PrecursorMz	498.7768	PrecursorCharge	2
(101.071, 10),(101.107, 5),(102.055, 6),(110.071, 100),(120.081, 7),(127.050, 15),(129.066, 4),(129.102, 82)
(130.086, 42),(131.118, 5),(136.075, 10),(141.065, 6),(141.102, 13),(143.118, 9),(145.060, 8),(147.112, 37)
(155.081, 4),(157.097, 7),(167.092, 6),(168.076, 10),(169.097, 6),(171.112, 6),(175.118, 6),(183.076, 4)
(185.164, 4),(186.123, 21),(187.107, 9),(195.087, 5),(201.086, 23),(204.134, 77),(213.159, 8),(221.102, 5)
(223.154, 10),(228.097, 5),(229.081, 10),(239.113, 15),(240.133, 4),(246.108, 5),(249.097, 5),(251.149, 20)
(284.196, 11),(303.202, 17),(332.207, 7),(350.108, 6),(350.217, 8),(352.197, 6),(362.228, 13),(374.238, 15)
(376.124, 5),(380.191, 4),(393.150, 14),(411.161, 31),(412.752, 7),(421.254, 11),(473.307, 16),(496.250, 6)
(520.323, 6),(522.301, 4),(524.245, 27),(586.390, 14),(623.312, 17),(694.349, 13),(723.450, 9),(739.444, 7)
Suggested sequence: (+57.02)-DTHLVAVGK
Certainty: 80%
Alternative assignments: D(+57.02)THLVAVGK (10%)
From protein: Deoxyribonuclease-1 (Dnase1, P21704)
Location: 64-72
Matched peaks (best match):
* 101.107 = imm. K
* 110.071 = imm. H
* 129.102 = y1-H2O
* 130.086 = y1-NH3
* 143.118 = internal VA-CO
* 145.060 = a1
* 147.112 = y1
* 157.097 = internal VG
* 171.112 = internal VA
* 185.164 = internal LV-CO
* 186.123 = y2-H2O
* 187.107 = y2-NH3
* 204.134 = y2
* 213.159 = internal LV
* 221.102 = internal TH-H2O
* 223.154 = internal HL-CO
* 239.113 = internal TH
* 246.108 = a2
* 251.149 = internal HL
* 284.196 = internal LVA
* 303.202 = y3
* 350.217 = internal HLV
* 352.197 = internal THL
* 362.228 = y7^2+
* 374.238 = y4
* 393.150 = b3-H2O
* 411.161 = b3
* 412.752 = y8^2+
* 421.254 = internal HLVA
* 473.307 = y5
* 496.250 = a4
* 524.245 = b4
* 586.390 = y6
* 623.312 = b5
* 694.349 = b6
* 723.450 = y7

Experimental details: The biological material was derived from Rattus norvegicus. Conditions of this sample: method: nanoLC-MS/MS, data-dependent acquisition, label-free. For digestion, trypsin was used.